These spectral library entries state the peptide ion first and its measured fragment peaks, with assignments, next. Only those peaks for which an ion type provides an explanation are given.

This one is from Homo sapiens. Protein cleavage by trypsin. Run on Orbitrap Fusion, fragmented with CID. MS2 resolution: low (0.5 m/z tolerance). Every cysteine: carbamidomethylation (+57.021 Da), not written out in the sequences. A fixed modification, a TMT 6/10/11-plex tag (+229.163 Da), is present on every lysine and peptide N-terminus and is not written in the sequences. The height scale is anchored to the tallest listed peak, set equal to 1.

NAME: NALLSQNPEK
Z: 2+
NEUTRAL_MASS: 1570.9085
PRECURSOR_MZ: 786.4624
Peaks
344.22 ... 0.26 (b1)
376.24 ... 0.43 (y1)
387.28 ... 0.14 (a2)
415.29 ... 0.37 (b2)
528.35 ... 0.60 (b3)
529.33 ... 0.11 (b3 iso1)
602.38 ... 0.92 (y3)
603.35 ... 0.10 (y3 iso1)
641.43 ... 0.60 (b4)
699.29 ... 0.15 (y4-NH3)
716.39 ... 0.46 (y4)
728.31 ... 0.31 (b5)
729.25 ... 0.10 (b5 iso1)
777.71 ... 0.99 (precursor-H2O²⁺)
856.50 ... 0.35 (b6)
931.42 ... 1.00 (y6)
970.53 ... 0.78 (b7)
1044.43 ... 0.66 (y7)
$$$$
Assignment confidence: 99%

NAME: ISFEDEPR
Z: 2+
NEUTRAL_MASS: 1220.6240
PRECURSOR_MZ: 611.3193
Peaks
175.22 ... 0.02 (y1)
254.22 ... 0.03 (y2-H2O)
255.22 ... 0.05 (y2-NH3)
272.23 ... 0.78 (y2)
315.37 ... 0.04 (a1)
343.33 ... 0.07 (b1)
383.25 ... 0.06 (y3-H2O)
401.23 ... 0.23 (y3)
430.34 ... 0.03 (b2)
516.31 ... 0.08 (y4)
517.48 ... 0.02 (y4 iso1)
577.30 ... 0.03 (b3)
602.42 ... 0.15 (precursor-H2O²⁺)
706.35 ... 0.16 (b4)
707.43 ... 0.02 (b4 iso1)
792.27 ... 0.04 (y6)
821.31 ... 0.86 (b5)
879.51 ... 0.17 (y7)
950.59 ... 1.00 (b6)
$$$$
Assignment confidence: 99%

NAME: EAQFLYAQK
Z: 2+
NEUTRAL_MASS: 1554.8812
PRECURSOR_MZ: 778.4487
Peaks
331.32 ... 0.19 (a1)
359.23 ... 0.21 (b1)
376.30 ... 0.37 (y1)
430.28 ... 0.23 (b2)
504.32 ... 0.27 (y2)
558.28 ... 0.48 (b3)
575.40 ... 0.54 (y3)
705.30 ... 0.60 (b4)
738.50 ... 1.00 (y4)
769.58 ... 1.00 (precursor-H2O²⁺)
818.38 ... 0.75 (b5)
851.31 ... 0.38 (y5)
852.47 ... 0.16 (y5 iso1)
981.23 ... 0.42 (b6)
982.27 ... 0.14 (b6 iso1)
998.30 ... 0.40 (y6)
999.33 ... 0.16 (y6 iso1)
1126.35 ... 0.22 (y7)
1197.45 ... 0.31 (y8)
1198.34 ... 0.20 (y8 iso1)
$$$$
Assignment confidence: 99%